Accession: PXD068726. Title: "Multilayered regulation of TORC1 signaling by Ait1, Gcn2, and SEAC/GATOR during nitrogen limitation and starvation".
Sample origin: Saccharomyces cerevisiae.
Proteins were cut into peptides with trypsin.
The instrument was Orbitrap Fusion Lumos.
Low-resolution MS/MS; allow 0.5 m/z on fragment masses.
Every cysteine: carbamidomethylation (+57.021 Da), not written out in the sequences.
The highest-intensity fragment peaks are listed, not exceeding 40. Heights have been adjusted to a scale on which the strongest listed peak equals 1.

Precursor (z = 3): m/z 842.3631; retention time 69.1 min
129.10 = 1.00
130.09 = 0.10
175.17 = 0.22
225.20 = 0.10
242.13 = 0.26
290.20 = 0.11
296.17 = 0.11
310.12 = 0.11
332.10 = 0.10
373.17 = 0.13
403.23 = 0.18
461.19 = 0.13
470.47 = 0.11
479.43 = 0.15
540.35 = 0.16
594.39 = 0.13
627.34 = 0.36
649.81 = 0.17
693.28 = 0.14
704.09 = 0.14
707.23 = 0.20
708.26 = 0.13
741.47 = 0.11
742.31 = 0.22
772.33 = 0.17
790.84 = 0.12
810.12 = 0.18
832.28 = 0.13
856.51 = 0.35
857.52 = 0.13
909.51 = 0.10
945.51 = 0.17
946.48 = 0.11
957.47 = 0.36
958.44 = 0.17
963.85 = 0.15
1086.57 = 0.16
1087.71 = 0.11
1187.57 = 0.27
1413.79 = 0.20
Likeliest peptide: IKMEAEENPS(+79.97)ETETNDSHLDR - 95%
Precursor mass error: +9.9 ppm
Cleavages seen: 12 of 20
Observed mass: 2524.067 Da
Order taken from the database: I1-K2, E4-N8, P9-E11, N15-D16
Fragment annotation: 957.47 = y8, 627.34 = y5, 856.51 = y7, 1187.57 = y10, 242.13 = b2, 175.17 = y1, 742.31 = y6 or y12++, 810.12 = precursor-H3PO4+++, 403.23 = y3, 945.51 = b8, 958.44 = y8 isotope, 649.81 = y11-H2O++, 1086.57 = y9, 540.35 = y4, 479.43 = y8++, 693.28 = y12-H3PO4++, 373.17 = b3, 594.39 = y10++, 857.52 = y7 isotope, 790.84 = y13++, 1087.71 = y9 isotope, 946.48 = b8 isotope, 290.20 = y2, 225.20 = b2-NH3